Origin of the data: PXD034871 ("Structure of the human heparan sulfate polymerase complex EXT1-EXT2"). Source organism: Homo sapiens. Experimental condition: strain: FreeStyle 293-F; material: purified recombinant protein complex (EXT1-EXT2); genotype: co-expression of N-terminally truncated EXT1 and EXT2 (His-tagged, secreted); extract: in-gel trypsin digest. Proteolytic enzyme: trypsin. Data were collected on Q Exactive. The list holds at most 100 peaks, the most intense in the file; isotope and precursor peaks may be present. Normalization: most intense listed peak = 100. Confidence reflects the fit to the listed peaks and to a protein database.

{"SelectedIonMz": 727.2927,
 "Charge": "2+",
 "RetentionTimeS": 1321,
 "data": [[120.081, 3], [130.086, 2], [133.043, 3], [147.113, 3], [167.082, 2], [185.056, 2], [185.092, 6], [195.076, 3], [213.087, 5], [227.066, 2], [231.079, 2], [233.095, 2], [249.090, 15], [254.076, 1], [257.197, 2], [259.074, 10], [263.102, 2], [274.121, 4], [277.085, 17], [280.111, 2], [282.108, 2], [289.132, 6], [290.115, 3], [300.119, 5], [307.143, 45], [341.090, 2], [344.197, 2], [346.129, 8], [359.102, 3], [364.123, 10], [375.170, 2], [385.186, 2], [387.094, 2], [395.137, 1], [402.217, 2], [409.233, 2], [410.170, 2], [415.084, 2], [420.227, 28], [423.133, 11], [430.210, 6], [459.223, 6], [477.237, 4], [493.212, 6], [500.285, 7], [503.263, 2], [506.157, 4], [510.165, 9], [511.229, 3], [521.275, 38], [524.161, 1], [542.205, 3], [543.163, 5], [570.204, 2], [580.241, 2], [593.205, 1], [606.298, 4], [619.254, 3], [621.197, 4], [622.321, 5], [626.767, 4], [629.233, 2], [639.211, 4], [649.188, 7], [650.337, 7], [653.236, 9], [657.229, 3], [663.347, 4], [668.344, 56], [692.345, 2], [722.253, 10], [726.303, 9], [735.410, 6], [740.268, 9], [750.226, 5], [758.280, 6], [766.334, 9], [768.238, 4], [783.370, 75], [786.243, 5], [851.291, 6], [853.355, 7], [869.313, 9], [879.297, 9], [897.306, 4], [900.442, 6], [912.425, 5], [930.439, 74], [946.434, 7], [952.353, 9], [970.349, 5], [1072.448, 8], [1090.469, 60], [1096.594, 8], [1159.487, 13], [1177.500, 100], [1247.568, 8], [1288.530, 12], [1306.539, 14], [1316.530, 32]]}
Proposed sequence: M(ox)ESC(cam)FDFTLC(cam)K
Probability: 99%
Modified residues: oxidation on M1, carbamidomethylation on C4 and carbamidomethylation on C10
Monoisotopic mass: 1452.5724 Da
Error: -1.0 ppm
Explained intensity: 68%
Bonds covered: 10 of 10
Source protein: Exostosin-1 (EXT1, Q16394)
Location: 100-110
Peak labels:
y1 147.11
y2 307.14
y3 420.23
y4 521.28
y5 668.34
y6 783.37
y7 930.44
y8 1090.47
y9 1177.50
y10 1306.54
b2 277.09
b6 786.24
y1-NH3 130.09
y2-H2O 289.13
y2-NH3 290.12
y3-H2O 402.22
y4-H2O 503.26
y5-H2O 650.34
y7-H2O 912.43
y9-H2O 1159.49
y10-H2O 1288.53
b2-CH4SO 213.09
b2-H2O 259.07
b3-CH4SO 300.12
b6-H2O 768.24
b7-CH4SO 869.31
a2 249.09
internal-FD 263.10
internal-LC(cam) 274.12
internal-TLC(cam) 375.17
internal-SC(cam)F 395.14
internal-FDF 410.17
internal-C(cam)FD 423.13
internal-DFTL 477.24
internal-SC(cam)FD 510.17
internal-C(cam)FDF 570.20
imm. F 120.08
imm. C(cam) 133.04